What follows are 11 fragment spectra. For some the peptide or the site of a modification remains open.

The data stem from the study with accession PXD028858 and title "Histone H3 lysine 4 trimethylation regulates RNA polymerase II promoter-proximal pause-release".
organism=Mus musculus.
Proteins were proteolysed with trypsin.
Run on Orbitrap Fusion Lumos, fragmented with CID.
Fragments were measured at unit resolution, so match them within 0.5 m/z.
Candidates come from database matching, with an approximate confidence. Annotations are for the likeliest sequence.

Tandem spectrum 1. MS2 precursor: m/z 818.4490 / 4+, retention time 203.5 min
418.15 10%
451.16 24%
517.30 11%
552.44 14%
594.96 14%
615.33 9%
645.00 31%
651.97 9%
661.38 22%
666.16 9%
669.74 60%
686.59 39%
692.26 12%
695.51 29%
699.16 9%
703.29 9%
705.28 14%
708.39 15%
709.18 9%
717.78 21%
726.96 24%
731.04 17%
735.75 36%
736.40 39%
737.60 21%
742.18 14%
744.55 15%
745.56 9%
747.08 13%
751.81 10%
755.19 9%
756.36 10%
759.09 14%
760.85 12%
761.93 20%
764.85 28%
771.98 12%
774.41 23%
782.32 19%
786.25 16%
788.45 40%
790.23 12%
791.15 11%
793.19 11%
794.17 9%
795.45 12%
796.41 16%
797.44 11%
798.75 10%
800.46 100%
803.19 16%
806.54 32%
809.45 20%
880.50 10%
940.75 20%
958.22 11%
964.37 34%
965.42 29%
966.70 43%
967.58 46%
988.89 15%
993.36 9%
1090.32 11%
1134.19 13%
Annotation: y1 +K(tmtpro) 451.16, y3 +QE 708.39, b1 +(tmtpro)-I 418.15, b12++ 747.08, b5-H2O 806.54, b13++ or a5 796.41
Best match: (tmtpro)-ITFTGEADQAPGVEPGDIVLLLQEK(tmtpro), carrying a sodium ion in place of a proton (+21.982 Da) at an undetermined site
P(correct): 25%
Close rivals: something unlisted [75%]

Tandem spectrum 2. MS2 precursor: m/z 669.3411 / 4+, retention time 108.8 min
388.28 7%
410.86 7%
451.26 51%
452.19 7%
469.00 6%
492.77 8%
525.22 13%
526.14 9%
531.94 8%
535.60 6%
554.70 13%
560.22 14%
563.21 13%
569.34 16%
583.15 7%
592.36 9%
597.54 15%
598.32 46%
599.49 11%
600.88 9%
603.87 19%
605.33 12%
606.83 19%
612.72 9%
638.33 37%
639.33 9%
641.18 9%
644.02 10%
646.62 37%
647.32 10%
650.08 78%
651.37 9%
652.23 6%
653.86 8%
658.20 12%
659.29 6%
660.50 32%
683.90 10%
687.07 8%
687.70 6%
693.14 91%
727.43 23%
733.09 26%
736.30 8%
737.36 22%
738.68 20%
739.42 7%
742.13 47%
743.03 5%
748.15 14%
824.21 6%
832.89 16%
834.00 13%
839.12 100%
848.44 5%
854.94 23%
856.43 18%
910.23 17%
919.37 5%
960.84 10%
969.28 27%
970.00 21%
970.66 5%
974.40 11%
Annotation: y1 +K(tmtpro) 451.26, y2 +F 598.32, y3 +E 727.43, y4 +E 856.43, y9++ 733.09, y11++ +DE 854.94, y12++ +Q 919.37, b2 +(tmtpro)-GY 525.22, b3 +L 638.33, b4 +V 737.36, b14++ 974.40, y1 isotope 452.19, y2 isotope 599.49, b3 isotope 639.33
Best match: (tmtpro)-GYLVTQDELDQTLEEFK(tmtpro) with a calcium ion in place of two protons (+37.947 Da); the site is not settled
P(correct): 90%
Species: Mus musculus

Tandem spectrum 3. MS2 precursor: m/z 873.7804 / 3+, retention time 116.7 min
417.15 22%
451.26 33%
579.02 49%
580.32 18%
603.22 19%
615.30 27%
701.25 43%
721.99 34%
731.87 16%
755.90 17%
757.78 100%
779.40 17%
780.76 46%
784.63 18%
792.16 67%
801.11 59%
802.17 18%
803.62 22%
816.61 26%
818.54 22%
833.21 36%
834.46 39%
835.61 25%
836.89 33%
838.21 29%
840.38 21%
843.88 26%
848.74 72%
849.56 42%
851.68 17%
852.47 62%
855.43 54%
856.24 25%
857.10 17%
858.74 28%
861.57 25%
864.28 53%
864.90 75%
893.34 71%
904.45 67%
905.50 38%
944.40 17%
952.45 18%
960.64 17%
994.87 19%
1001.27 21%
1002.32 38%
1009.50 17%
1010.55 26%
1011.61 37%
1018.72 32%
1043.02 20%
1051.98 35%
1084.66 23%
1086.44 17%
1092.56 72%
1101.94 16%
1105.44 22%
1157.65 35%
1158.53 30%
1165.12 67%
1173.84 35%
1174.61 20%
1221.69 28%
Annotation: y3 +LER 417.15, y5 +SV 603.22, y7 +DD 833.21, y8 +A 904.45, y19++ 1092.56, b10++ 757.78, b11++ +S 801.11, b13++ +LA 893.34, b16++ +DDS 1051.98, b18++ +VL 1157.65, y8 isotope 905.50
Best match: (tmtpro)-EDSFFLLDEISLADDSVLER isolated at M+2
P(correct): 85%
Close rivals: something unlisted [15%]
PTMs: a TMTpro tag on the N-terminus; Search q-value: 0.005; Species: Mus musculus

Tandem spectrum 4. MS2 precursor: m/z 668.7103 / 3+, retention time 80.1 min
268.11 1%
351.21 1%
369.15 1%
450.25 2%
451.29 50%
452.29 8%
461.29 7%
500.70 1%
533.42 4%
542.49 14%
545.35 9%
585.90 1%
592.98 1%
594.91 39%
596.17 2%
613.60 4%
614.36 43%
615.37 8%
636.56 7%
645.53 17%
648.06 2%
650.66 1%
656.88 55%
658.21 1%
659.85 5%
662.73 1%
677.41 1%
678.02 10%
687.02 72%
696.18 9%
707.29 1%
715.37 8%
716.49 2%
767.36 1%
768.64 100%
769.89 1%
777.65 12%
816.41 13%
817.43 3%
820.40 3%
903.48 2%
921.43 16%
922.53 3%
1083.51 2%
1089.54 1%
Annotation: y1 +K(tmtpro) 451.29, y2 +Y 614.36, y3 +T 715.37, y4 +T 816.41, y7++ +PAV 542.49, b4 707.29, b5 +L 820.40, b6 +T 921.43, b6++ 461.29, b8 +PA 1089.54, b8++ 545.35, b9++ +V 594.91, b10++ +T 645.53, b11++ +T 696.18, b12++ +Y 777.65, y7-H2O++ 533.42, b11-H2O++ 687.02, b12-H2O++ 768.64, y1 isotope 452.29, y2 isotope 615.37, y3 isotope 716.49, y4 isotope 817.43, b6 isotope 922.53
Best match: (tmtpro)-DASELTPAVTTYK(tmtpro)
P(correct): 99%
PTMs: a TMTpro tag on the N-terminus and a TMTpro tag on K13; Precursor mass error: +0.9 ppm; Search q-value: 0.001; Species: Streptococcus sp.; Specificity: one end was not made by the enzyme

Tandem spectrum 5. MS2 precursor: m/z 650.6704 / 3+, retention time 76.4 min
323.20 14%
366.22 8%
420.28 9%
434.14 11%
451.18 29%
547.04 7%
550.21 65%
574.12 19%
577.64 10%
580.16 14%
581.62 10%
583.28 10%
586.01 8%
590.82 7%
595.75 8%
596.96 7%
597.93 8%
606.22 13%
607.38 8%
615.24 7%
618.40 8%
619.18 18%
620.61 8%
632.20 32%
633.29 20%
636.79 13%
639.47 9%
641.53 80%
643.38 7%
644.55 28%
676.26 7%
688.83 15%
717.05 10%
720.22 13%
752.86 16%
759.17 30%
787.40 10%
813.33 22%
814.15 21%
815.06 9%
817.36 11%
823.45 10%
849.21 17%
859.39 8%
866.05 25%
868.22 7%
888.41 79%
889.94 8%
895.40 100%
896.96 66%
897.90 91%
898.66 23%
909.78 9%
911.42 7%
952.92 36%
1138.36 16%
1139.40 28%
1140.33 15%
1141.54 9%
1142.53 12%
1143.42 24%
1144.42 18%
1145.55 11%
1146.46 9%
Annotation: -
Best match: none found

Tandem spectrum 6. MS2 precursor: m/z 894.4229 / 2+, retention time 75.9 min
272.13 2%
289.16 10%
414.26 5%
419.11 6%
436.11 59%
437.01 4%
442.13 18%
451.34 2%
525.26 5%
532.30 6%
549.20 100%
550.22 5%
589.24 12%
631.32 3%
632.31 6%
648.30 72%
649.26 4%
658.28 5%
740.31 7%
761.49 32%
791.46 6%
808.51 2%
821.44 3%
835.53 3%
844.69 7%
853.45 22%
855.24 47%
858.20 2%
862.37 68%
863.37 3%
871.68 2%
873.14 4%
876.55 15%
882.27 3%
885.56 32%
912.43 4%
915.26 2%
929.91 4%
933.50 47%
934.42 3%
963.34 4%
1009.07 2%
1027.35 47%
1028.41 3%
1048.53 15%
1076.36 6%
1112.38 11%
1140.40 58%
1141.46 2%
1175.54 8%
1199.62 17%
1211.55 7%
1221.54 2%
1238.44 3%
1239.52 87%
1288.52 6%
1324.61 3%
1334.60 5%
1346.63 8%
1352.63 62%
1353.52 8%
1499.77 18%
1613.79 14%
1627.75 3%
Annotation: y2 +NR 289.16, y3 +F 436.11, y4 +I 549.20, y5 +V 648.30, y6 +I 761.49, y7 +D 876.55, y8 +G 933.50, y9 +D 1048.53, y10 +C[+47.9847] 1199.62, y11 +M[+15.9949] 1346.63, b1 +[+304.2071]-H 442.13, b2 +M[+15.9949] 589.24, b3 +C[+47.9847] 740.31, b4 +D 855.24, b5 +G 912.43, b6 +D 1027.35, b7 +I 1140.40, b8 +V 1239.52, b9 +I 1352.63, b10 +F 1499.77, b11 +N 1613.79, y2-NH3 272.13, y3-NH3 419.11, y4-NH3 532.30, y5-NH3 631.32, b8-H2O 1221.54, b9-H2O 1334.60, a1 414.26, a7 1112.38, a8 1211.55, a9 1324.61, precursor-H2O++ 885.56, y3 isotope 437.01, y4 isotope 550.22, y5 isotope 649.26, y8 isotope 934.42, b6 isotope 1028.41, b7 isotope 1141.46, b9 isotope 1353.52
Best match: [+304.2071]-HM[+15.9949]C[+47.9847]DGDIVIFNR
P(correct): 40%
Close rivals: something unlisted [60%]

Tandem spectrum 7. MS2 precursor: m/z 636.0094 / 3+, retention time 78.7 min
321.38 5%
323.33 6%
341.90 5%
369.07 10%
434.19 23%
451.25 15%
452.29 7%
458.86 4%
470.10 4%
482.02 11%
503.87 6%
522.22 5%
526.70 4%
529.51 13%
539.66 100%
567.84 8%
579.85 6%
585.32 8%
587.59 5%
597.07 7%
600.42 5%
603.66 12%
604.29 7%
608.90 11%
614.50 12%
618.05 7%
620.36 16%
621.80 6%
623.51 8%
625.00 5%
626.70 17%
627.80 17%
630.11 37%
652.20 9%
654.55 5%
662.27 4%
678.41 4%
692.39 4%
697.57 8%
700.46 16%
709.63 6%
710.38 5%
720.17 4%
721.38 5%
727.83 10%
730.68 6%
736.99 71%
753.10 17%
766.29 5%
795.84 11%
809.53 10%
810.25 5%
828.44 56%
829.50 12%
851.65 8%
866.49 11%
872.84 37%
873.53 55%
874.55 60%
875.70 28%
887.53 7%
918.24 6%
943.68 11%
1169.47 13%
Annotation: y5 700.46, y6 +Q 828.44, y7 +D 943.68, y9 +PE 1169.47, y11++ +FR 736.99, b1 +(tmtpro)-E 434.19, b3++ +FR 369.07, b6++ +PED 539.66, b8++ +QP 652.20, b11++ +W(ox)LL 866.49, y11-H2O++ 727.83, y9++ or y4-H2O 585.32, precursor-H2O+++ 630.11, y6 isotope 829.50
Best match: (tmtpro)-EFRPEDQPW(ox)LLR
P(correct): 70%
Close rivals: something unlisted [30%]

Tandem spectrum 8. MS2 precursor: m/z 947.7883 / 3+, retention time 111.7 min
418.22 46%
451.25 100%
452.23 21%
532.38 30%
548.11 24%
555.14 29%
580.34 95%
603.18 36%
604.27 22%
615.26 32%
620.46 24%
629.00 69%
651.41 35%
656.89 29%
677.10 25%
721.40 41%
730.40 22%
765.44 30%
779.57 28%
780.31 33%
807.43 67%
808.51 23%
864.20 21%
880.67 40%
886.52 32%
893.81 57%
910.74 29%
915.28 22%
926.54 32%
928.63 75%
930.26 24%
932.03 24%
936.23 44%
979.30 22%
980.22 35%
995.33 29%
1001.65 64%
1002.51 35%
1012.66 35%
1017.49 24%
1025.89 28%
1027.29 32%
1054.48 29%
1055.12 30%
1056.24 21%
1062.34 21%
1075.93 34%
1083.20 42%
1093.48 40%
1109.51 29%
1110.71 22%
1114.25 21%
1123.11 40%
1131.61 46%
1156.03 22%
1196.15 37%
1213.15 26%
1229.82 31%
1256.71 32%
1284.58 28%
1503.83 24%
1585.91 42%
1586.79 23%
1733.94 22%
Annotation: y1 +K[+304.2071] 451.25, y2 +E 580.34, y3 +A 651.41, y4 +N 765.44, y6 +DD 995.33, y7 +N 1109.51, y8 +F 1256.71, y8++ 629.00, y13++ 932.03, b1 +[+304.2071]-I 418.22, b2 +N 532.38, b5 +AGF 807.43, b18++ 1131.61, b19++ +E 1196.15, y1 isotope 452.23, b5 isotope 808.51
Best match: [+304.2071]-INAGFGDDLNC[+47.9847]IFNDDNAEK[+304.2071]
P(correct): 35%
Close rivals: something unlisted [65%]

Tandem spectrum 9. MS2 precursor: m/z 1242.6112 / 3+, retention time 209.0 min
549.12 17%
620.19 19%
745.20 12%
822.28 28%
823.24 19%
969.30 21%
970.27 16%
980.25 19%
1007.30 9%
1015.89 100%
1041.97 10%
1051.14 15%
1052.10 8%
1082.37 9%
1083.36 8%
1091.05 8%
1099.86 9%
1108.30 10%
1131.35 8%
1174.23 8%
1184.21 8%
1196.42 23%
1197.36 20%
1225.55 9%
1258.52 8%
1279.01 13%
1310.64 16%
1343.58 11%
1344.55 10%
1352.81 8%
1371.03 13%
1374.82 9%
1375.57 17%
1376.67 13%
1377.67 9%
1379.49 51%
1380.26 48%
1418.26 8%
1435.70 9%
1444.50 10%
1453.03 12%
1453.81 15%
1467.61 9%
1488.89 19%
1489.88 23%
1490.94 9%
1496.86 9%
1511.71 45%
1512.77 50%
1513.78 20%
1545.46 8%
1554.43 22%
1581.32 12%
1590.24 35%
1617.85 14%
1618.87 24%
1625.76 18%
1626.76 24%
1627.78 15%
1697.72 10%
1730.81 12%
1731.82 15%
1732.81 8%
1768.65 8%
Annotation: y6 822.28, y7 +F 969.30, y8 +L 1082.37, y9 +N 1196.42, y10 +F 1343.58, y12 +PA 1511.71, y13 +N 1625.76, b10 1375.57, b11 +L 1488.89, b12 +E 1617.85, b13 +L 1730.81, b15++ +NN 980.25, b16++ +A 1015.89, b17++ +A 1051.14, b18++ +N 1108.30, b23++ 1379.49, b24++ +F 1453.03, b26++ +WA 1581.32, b17-H2O++ 1041.97, y6 isotope 823.24, y9 isotope 1197.36, y10 isotope 1344.55, b10 isotope 1376.67, y12 isotope 1512.77, b13 isotope 1731.82
Best match: (tmtpro)-ATYATSDFTLLELNNAANPAFNLFWAGW(diox)DR
P(correct): 35%
Close rivals: something unlisted [65%]

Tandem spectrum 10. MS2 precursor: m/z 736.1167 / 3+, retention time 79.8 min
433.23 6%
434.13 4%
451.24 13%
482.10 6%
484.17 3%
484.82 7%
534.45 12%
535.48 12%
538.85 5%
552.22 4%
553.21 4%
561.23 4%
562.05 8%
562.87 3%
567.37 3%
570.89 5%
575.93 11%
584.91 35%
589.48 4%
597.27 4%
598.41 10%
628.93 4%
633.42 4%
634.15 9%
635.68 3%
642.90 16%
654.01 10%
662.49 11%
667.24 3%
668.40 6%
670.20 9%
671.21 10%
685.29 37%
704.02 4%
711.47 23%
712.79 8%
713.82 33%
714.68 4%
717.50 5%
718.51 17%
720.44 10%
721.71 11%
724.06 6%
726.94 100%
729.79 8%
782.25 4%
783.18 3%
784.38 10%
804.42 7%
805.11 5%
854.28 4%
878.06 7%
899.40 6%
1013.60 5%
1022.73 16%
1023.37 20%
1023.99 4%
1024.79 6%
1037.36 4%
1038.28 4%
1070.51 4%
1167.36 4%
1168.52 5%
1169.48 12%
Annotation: y1 +K(tmtpro) 451.24, y2 +F 598.41, y4 +GE 784.38, y5 +D 899.40, b5++ 589.48, b6++ +E 654.01, b7++ +D 711.47, b9++ +GE 804.42, b10++ +F 878.06, y1-H2O 433.23, precursor-H2O+++ 729.79
Best match: (tmtpro)-K(tmtpro)IIITEDGEFK(tmtpro) isolated at M+1
P(correct): 99%
PTMs: a TMTpro tag on the N-terminus, a TMTpro tag on K1 and a TMTpro tag on K11; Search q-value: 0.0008; Species: Mus musculus

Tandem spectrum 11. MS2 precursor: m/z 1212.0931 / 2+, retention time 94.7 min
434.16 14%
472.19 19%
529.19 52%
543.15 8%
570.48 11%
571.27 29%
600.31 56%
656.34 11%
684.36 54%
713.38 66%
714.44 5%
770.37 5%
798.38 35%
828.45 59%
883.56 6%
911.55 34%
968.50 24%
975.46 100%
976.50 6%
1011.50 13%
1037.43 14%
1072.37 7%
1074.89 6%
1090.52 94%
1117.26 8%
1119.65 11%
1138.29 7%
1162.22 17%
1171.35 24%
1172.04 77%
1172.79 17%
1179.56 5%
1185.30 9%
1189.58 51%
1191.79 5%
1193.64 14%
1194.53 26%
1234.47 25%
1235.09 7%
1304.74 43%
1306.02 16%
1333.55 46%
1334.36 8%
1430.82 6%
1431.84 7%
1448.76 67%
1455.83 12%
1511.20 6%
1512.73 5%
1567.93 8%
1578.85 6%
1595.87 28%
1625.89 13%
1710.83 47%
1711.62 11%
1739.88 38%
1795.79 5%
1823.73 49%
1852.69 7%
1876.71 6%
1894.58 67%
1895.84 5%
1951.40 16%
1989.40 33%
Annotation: y4 472.19, y5 +G 529.19, y6 +A 600.31, y7 +I 713.38, y8 +D 828.45, y9 +F 975.46, y10 +D 1090.52, y11 +V 1189.58, y12 +D 1304.74, y14 +GC[+47.9847] 1512.73, y15 +L 1625.89, y16 +N 1739.88, y17 +I 1852.69, b1 +[+304.2071]-E 434.16, b2 +H 571.27, b3 +I 684.36, b4 +N 798.38, b5 +L 911.55, b6 +G 968.50, b7 +C[+47.9847] 1119.65, b8 +D 1234.47, b9 +V 1333.55, b10 +D 1448.76, b11 +F 1595.87, b12 +D 1710.83, b13 +I 1823.73, y10-H2O 1072.37, b11-NH3 1578.85, b14-H2O 1876.71, a2 543.15, a3 656.34, a4 770.37, a5 883.56, a13 1795.79, y7 isotope 714.44, y9 isotope 976.50, b9 isotope 1334.36
Best match: [+304.2071]-EHINLGC[+47.9847]DVDFDIAGPSIR
P(correct): 40%
Close rivals: something unlisted [60%]